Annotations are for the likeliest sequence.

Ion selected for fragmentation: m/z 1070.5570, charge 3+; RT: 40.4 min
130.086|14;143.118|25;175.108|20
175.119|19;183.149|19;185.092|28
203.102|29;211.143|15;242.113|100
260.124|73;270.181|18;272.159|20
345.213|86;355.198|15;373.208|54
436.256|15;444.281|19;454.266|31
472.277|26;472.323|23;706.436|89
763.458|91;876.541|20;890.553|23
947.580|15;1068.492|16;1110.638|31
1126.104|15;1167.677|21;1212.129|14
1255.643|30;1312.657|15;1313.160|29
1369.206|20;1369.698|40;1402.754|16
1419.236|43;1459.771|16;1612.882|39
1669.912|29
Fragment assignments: -
Ranking: no reliable match

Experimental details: The analysed material came from Homo sapiens. Recorded for this sample: material: purified recombinant KIF1C-GFP with PTPN21 FERM domain; treatment: PTPN21 FERM domain; salt: 150 mM NaCl. Proteolysis was carried out with trypsin. Measurements were performed with Orbitrap Fusion as the instrument.